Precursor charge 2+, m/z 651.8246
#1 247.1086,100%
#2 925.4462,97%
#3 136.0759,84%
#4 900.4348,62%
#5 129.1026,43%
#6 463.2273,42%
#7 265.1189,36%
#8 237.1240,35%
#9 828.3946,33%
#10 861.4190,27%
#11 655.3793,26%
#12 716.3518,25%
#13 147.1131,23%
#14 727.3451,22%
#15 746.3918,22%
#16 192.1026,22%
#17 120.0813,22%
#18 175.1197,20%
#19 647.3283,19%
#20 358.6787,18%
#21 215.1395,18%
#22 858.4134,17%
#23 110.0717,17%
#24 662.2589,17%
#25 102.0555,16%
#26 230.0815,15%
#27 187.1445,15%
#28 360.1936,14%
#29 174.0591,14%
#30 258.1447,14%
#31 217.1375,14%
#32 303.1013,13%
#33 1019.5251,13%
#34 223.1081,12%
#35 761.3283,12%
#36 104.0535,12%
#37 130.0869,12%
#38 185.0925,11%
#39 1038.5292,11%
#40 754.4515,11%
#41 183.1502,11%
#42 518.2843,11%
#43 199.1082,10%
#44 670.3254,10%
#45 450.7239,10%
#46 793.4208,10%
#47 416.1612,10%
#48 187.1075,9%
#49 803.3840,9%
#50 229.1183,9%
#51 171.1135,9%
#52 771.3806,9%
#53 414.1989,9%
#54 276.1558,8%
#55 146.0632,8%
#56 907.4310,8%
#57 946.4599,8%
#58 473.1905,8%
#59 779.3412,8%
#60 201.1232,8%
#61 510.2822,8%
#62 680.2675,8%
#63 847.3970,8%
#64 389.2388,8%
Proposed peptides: {"YTLPSGC(+71.04)YTVK": 0.50}
Peaks accounted for: 129.10 = y1-H2O, 130.09 = y1-NH3, 136.08 = Y immonium, 147.11 = y1, 237.12 = a2, 247.11 = b2-H2O, 265.12 = b2, 360.19 = b3-H2O, 416.16 = internal PSGC(+71.04), 463.23 = y8^2, 680.27 = internal PSGC(+71.04)YT, 828.39 = y7, 907.43 = y8-H2O, 925.45 = y8, 1038.53 = y9

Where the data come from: Biological source: Dreissena rostriformis bugensis. Sample details: material: digestive gland. Protein cleavage by trypsin. Tandem mass spectra were obtained on Q Exactive HF-X.